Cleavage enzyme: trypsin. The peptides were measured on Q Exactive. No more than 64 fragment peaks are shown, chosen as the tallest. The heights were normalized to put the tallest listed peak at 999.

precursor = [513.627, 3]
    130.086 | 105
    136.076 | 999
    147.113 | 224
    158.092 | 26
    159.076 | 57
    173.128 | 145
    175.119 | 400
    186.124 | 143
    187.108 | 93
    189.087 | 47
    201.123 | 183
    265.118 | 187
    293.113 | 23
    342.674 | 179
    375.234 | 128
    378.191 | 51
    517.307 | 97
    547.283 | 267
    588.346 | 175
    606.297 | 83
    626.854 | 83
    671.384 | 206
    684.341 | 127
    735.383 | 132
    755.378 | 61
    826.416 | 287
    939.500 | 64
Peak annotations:
y_1 +R	175.119
y_3 +SL	375.234
y_5 +GN[Deamidated]	547.283
y_6 +H	684.341
y_6^2+	342.674
y_7 +A	755.378
y_7^2+	378.191
y_8 +A	826.416
y_9 +I	939.500
y_12^2+ +TVL	626.854
b_2 +TG	159.076
y_1-17	158.092
Likeliest peptide: TGKTVLIAAHGN[Deamidated]SLR [confident, 98%]
Modified residues: deamidation on N12